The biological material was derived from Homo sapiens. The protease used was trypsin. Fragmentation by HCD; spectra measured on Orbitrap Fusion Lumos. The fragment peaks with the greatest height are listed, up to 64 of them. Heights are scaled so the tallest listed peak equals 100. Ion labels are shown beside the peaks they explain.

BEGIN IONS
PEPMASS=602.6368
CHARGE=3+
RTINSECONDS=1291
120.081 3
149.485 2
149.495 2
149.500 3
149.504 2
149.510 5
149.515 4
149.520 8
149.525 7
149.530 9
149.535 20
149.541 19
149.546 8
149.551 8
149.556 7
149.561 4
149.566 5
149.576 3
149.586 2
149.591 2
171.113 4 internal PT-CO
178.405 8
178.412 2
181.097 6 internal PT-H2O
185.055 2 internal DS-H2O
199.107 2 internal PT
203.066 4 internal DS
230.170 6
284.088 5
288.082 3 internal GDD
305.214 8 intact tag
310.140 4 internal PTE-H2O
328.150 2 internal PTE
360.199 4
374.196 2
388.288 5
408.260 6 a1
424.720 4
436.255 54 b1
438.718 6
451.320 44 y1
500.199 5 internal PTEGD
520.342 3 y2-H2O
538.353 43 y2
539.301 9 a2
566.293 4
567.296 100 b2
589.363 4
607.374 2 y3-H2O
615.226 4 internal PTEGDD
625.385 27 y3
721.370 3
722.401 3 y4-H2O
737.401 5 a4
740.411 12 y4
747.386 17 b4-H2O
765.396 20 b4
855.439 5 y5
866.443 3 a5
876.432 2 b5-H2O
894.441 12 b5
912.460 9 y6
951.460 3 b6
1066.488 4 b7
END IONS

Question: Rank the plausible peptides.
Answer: [TMTpro]-MMPTEGDDSSK[TMTpro]
Probability correct: 99%
Competing matches: none close

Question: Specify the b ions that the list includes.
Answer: b1, b2, b4, b5, b6 and b7.

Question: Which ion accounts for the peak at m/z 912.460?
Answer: At m/z 912.460: y6, corresponding to the last 6 residues (GDDSSK), charge 1+.